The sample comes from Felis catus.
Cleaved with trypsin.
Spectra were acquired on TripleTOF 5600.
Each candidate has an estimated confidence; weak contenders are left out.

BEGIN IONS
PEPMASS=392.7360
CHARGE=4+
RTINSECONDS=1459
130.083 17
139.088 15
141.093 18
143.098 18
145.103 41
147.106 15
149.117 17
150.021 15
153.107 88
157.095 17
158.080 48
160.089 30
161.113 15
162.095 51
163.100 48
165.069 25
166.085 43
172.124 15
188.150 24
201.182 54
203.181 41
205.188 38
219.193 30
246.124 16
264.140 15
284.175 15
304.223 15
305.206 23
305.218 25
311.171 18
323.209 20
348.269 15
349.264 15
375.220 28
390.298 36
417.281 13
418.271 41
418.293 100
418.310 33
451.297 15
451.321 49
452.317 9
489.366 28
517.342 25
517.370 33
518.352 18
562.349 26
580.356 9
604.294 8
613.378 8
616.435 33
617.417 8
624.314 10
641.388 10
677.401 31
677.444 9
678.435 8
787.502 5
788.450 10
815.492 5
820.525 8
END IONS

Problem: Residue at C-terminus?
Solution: Lysine [K].

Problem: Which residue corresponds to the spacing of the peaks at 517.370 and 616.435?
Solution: The match is valine (V): gap 99.065, residue mass 99.068.

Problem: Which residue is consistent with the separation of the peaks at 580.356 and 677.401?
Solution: Gap: 97.045 | Match: proline (P) | Residue mass: 97.053

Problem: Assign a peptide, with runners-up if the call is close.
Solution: (itraq8)-LVVM(ox)QPEK(itraq8)
Certainty: confident

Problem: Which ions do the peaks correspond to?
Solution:
ion	m/z
a(1)	390.298
b(1)	418.293
y(1)	451.321
a(2)	489.366
b(2)	517.370
y(2)-H2O	562.349
y(2)	580.356
b(3)	616.435
y(3)	677.401
y(4)-NH3	788.450